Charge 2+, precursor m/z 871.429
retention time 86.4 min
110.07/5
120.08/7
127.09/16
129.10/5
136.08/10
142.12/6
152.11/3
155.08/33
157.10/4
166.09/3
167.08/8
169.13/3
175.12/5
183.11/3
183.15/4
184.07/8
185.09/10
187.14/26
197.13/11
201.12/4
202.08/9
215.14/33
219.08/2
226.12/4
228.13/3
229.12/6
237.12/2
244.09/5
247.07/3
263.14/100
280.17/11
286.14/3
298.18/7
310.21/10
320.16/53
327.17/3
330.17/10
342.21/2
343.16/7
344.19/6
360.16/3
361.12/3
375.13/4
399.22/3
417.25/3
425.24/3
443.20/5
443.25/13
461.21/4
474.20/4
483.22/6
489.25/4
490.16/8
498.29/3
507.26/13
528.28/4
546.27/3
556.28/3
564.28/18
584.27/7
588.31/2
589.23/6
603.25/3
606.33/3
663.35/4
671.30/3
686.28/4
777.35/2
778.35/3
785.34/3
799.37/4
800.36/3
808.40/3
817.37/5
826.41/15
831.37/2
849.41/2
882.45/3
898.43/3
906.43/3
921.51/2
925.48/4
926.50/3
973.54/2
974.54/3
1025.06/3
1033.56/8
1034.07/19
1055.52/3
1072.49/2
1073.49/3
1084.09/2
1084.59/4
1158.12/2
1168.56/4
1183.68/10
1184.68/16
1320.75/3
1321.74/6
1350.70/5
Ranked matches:
1) LTIDMNEVK(gg)TYGPF (99%)
Chemical formula: C78H120N18O25S; Calculated monoisotopic mass: 1740.8393 Da; Cleavages seen: 10 of 13; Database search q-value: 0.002; Observed mass: 1740.843 Da; Specificity: one end was not made by the enzyme; Residues whose order the peaks leave open: L1-T2, I3-D4, N6-E7
Identified fragments: [(120.08, "imm F"), (127.09, "int. GP-CO"), (136.08, "imm Y"), (155.08, "int. GP"), (166.09, "y1"), (187.14, "a2"), (197.13, "b2-H2O"), (201.12, "int. ID-CO"), (215.14, "b2"), (219.08, "int. DM-CO"), (229.12, "int. ID"), (244.09, "int. NE"), (247.07, "int. DM"), (263.14, "y2"), (310.21, "b3-H2O"), (320.16, "y3"), (330.17, "int. TID"), (342.21, "int. VK(gg)"), (343.16, "int. NEV"), (344.19, "int. K(gg)T"), (360.16, "int. IDM"), (361.12, "int. DMN"), (375.13, "int. MNE"), (425.24, "b4-H2O"), (443.25, "b4"), (461.21, "int. TIDM"), (474.20, "int. IDMN"), (483.22, "y4"), (489.25, "int. K(gg)TY-H2O"), (490.16, "int. DMNE"), (507.26, "int. K(gg)TY"), (556.28, "b5-H2O"), (564.28, "int. K(gg)TYG"), (584.27, "y5"), (606.33, "int. VK(gg)TY"), (671.30, "b6-NH3"), (799.37, "b7-H2O"), (800.36, "b7-NH3"), (808.40, "y6-H2O"), (817.37, "b7"), (826.41, "y6"), (898.43, "b8-H2O"), (925.48, "y7"), (1168.56, "y9")]

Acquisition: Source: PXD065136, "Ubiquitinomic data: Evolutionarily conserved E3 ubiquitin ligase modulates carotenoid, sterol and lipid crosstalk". The biological material was derived from Phaffia rhodozyma. Recorded for this sample: strain: CBS 6938; material: cells; time: 12 h culture; extract: K-ε-GG ubiquitin remnant peptide enrichment. The sample was digested using trypsin. Mass spectrometer Q Exactive HF-X, fragmentation HCD.